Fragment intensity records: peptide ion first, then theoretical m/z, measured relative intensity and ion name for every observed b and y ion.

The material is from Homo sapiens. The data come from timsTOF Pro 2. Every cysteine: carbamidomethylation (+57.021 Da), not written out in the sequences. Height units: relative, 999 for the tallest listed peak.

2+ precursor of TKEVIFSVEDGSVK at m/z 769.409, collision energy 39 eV
359.193 / 171 [b(3)+], 390.235 / 198 [y(4)+], 458.261 / 451 [b(4)+], 505.262 / 444 [y(5)+], 571.345 / 313 [b(5)+], 634.304 / 332 [y(6)+],
718.413 / 250 [b(6)+], 733.373 / 391 [y(7)+], 805.445 / 201 [b(7)+], 820.405 / 589 [y(8)+], 967.473 / 216 [y(9)+], 1033.556 / 302 [b(9)+],
1080.557 / 999 [y(10)+], 1148.583 / 97 [b(10)+], 1179.626 / 224 [y(11)+], 1308.668 / 350 [y(12)+]

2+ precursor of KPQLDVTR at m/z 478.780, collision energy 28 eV
226.155 / 465 [b(2)+], 276.167 / 596 [y(2)+], 375.235 / 411 [y(3)+], 582.325 / 330 [b(5)+], 603.346 / 496 [y(5)+], 681.393 / 342 [b(6)+],
731.405 / 772 [y(6)+], 782.441 / 573 [b(7)+], 828.457 / 999 [y(7)+]

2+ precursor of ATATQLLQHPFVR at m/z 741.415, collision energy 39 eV
345.177 / 851 [b(4)+], 421.256 / 651 [y(3)+], 473.235 / 799 [b(5)+], 518.309 / 725 [y(4)+], 586.320 / 354 [b(6)+], 655.367 / 942 [y(5)+],
699.404 / 468 [b(7)+], 783.426 / 440 [y(6)+], 827.462 / 108 [b(8)+], 896.510 / 622 [y(7)+], 964.521 / 457 [b(9)+], 1009.594 / 497 [y(8)+],
1061.574 / 782 [b(10)+], 1137.653 / 999 [y(9)+], 1238.700 / 657 [y(10)+], 1307.711 / 856 [b(12)+], 1309.738 / 108 [y(11)+]

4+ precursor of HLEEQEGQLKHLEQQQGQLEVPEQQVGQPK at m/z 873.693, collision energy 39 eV
244.166 / 266 [y(2)+], 429.246 / 381 [y(4)+], 505.767 / 999 [y(9)++], 555.301 / 454 [y(10)++], 637.294 / 210 [b(5)+], 656.373 / 481 [y(6)+],
721.873 / 341 [b(12)++], 784.431 / 126 [y(7)+], 832.934 / 341 [y(15)++], 850.424 / 295 [b(14)++], 913.474 / 274 [y(8)+], 914.453 / 247 [b(15)++],
951.417 / 338 [b(8)+], 1010.527 / 572 [y(9)+], 1071.022 / 295 [b(18)++], 1109.595 / 218 [y(10)+], 1192.085 / 260 [b(20)++], 1192.596 / 352 [b(10)+],
1214.633 / 234 [y(21)++], 1238.638 / 113 [y(11)+], 1241.620 / 223 [b(21)++], 1351.722 / 303 [y(12)+], 1354.667 / 258 [b(23)++]

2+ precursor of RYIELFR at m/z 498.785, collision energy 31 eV
435.271 / 503 [y(3)+], 562.298 / 999 [b(4)+], 564.314 / 370 [y(4)+], 675.382 / 440 [b(5)+], 677.398 / 136 [y(5)+], 822.451 / 328 [b(6)+],
840.461 / 433 [y(6)+]

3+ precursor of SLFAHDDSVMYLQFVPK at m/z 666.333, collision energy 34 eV
244.166 / 719 [y(2)+], 490.302 / 462 [y(4)+], 552.245 / 999 [b(10)++], 556.288 / 364 [b(5)+], 618.361 / 559 [y(5)+], 671.315 / 528 [b(6)+],
690.319 / 519 [b(12)++], 731.445 / 409 [y(6)+], 786.342 / 209 [b(7)+], 789.885 / 409 [y(13)++], 825.403 / 506 [y(14)++], 873.374 / 346 [b(8)+],
894.508 / 604 [y(7)+], 972.442 / 968 [b(9)+], 1025.549 / 218 [y(8)+], 1103.483 / 266 [b(10)+], 1266.546 / 178 [b(11)+], 1379.630 / 271 [b(12)+]

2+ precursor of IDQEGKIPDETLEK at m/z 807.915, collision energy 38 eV
734.357 / 999 [y(6)+], 784.420 / 417 [b(7)+], 944.494 / 458 [y(8)+], 996.500 / 987 [b(9)+], 1125.542 / 629 [b(10)+], 1258.652 / 799 [y(11)+]

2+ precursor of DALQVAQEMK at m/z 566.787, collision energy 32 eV
278.153 / 522 [y(2)+], 300.155 / 421 [b(3)+], 407.196 / 723 [y(3)+], 527.282 / 414 [b(5)+], 535.254 / 302 [y(4)+], 606.292 / 999 [y(5)+],
705.360 / 429 [y(6)+], 726.378 / 190 [b(7)+], 833.419 / 216 [y(7)+], 946.503 / 362 [y(8)+], 986.461 / 82 [b(9)+]